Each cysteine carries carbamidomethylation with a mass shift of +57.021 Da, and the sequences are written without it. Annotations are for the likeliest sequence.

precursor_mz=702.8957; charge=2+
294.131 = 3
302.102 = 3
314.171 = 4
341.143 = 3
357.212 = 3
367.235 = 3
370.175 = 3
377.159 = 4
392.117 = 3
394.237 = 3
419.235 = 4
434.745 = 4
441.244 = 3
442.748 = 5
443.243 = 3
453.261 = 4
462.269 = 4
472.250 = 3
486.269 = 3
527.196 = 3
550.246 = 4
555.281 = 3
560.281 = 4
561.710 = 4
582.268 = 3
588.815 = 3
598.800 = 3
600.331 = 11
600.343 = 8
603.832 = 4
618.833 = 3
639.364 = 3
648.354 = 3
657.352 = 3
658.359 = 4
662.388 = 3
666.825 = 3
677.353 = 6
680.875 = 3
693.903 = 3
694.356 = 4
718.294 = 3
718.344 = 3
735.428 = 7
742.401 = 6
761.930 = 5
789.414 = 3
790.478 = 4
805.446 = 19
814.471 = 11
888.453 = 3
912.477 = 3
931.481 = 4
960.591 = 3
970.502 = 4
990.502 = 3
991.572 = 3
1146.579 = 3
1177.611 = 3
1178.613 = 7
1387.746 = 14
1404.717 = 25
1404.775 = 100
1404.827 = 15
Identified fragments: y3-NH3 at 357.212, b8-H2O^2+ at 442.748, b8-NH3^2+ at 443.243, y5 at 600.331, b7 at 805.446, y7 at 814.471, y8-NH3 at 912.477, y10 at 1177.611, precursor at 1404.775
Likeliest peptide: KVTFDITPENLK, probability 90%
Mods: none | Molecular formula: C64H105N15O20 | Precursor error: +7.7 ppm | Share of listed intensity explained: 39% | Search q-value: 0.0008 | Protein's organism: Chryseobacterium nematophagum | Measured neutral mass: 1403.777 Da

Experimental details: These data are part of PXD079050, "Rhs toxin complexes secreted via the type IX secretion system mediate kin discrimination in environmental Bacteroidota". Source species: Chryseobacterium nematophagum. Sample details: material: culture supernatant (secreted proteins); time: overnight culture; extract: TCA precipitation. Cleaved with trypsin. The instrument used was timsTOF HT.